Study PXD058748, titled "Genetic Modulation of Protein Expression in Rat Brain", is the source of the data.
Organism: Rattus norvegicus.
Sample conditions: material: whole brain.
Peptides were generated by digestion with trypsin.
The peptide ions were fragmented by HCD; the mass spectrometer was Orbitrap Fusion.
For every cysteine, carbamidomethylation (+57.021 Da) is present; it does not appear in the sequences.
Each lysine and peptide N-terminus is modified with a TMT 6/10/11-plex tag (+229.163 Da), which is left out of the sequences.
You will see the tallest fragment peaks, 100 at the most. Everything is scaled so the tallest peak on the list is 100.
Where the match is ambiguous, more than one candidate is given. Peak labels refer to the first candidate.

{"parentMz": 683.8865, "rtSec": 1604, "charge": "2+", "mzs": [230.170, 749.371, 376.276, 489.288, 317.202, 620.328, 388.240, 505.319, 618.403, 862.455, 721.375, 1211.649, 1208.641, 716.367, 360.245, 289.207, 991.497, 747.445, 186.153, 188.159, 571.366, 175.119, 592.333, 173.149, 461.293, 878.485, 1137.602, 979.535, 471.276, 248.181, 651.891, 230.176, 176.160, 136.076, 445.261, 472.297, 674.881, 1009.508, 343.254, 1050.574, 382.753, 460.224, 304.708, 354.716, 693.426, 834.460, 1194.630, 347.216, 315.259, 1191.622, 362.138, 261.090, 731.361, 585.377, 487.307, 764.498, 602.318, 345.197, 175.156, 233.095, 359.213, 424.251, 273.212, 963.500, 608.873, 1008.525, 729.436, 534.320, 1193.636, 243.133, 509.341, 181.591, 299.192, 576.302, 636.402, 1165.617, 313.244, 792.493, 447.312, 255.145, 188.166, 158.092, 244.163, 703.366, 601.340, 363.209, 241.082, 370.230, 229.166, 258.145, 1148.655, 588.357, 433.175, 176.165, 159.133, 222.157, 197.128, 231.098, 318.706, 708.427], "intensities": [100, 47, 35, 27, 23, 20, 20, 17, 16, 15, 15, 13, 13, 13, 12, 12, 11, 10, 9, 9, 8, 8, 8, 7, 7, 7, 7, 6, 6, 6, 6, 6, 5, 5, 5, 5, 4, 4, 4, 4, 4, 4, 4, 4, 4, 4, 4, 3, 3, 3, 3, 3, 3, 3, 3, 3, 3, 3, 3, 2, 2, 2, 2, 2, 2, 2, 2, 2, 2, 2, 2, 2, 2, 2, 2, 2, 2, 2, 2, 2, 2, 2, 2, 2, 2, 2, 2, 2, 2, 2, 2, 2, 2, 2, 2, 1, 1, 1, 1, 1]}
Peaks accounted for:
- 376.276: y1
- 505.319: y2
- 618.403: y3
- 747.445: y4
- 878.485: y5
- 979.535: y6
- 1050.574: y7
- 317.202: b1
- 388.240: b2
- 489.288: b3
- 620.328: b4
- 749.371: b5
- 862.455: b6
- 991.497: b7
- 487.307: y2-H2O
- 729.436: y4-H2O
- 370.230: b2-H2O
- 471.276: b3-H2O
- 602.318: b4-H2O
- 731.361: b5-H2O
- 289.207: a1
- 360.245: a2
- 461.293: a3
- 592.333: a4
- 721.375: a5
- 834.460: a6
- 963.500: a7
- 674.881: prec-H2O++
- 233.095: internal TM
- 243.133: internal EL
- 261.090: internal ME
- 362.138: internal TME
- 433.175: internal ATME
- 230.170: tag ion
Putative peptide: SATMELEK
Estimated confidence: very strong
Modifications: only the fixed ones
Molecular formula: C53[13C]8H105N11[15N]2O19S
Monoisotopic mass: 1365.7579 Da
Intensity explained: 65%
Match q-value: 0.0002
From protein: Microtubule-actin cross-linking factor 1 (Macf1, D3ZHV2)
Order not shown by the fragments: none